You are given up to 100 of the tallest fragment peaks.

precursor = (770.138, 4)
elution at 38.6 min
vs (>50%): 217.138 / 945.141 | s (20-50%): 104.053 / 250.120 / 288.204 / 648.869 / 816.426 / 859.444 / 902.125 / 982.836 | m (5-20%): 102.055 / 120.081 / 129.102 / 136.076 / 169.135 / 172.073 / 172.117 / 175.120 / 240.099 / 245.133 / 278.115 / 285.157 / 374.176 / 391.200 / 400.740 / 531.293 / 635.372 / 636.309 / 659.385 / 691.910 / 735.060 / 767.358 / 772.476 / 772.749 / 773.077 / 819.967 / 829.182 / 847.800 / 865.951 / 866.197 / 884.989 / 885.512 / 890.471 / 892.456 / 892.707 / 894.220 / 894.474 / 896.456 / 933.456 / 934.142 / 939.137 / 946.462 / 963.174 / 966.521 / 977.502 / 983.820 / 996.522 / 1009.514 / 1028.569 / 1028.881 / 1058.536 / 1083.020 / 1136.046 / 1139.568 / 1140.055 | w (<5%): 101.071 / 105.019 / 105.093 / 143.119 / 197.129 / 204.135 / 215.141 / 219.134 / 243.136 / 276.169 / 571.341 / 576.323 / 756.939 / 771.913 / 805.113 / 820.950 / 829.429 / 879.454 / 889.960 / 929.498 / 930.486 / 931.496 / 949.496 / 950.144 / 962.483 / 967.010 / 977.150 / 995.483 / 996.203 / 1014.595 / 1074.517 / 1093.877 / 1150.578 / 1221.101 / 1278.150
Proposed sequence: MLEQEMNNRYGAEEIQVLEGLEAVRR
Posterior probability: 0.99
Close rivals: n/a
Modifications: none
Calculated monoisotopic mass: 3076.5070 Da
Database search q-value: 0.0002
From protein: DNA gyrase subunit B (gyrB, A0A1M6D121)
Measured neutral mass: 3076.523 Da
Fragment ions:
m/z 101.07: imm(Q)
m/z 102.06: imm(E)
m/z 104.05: imm(M)
m/z 136.08: imm(Y)
m/z 175.12: y1
m/z 215.14: internal LE-CO
m/z 217.14: a2
m/z 243.14: internal LE
m/z 245.13: b2
m/z 374.18: b3
m/z 400.74: y7^2+
m/z 571.34: y10^2+
m/z 635.37: y11^2+
m/z 691.91: y12^2+
m/z 772.75: y20^3+
m/z 773.08: y20^3+ isotope
m/z 816.43: y21^3+
m/z 820.95: y14^2+
m/z 859.44: y22^3+
m/z 884.99: y16^2+
m/z 902.13: y23^3+
m/z 945.14: y24^3+
m/z 966.52: y17^2+
m/z 982.84: y25^3+

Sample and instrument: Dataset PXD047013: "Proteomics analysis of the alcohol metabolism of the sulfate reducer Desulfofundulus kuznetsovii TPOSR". Material from Desulfofundulus sp. TPOSR was analysed. Experimental condition: strain: TPOSR (DSM 110707); genome: GCF_011393055.1; material: cells; treatment: lactate (20 mM) as electron donor; time: mid-exponential phase. The digest was prepared with trypsin. Which instrument and fragmentation? Orbitrap Exploris 480 and HCD.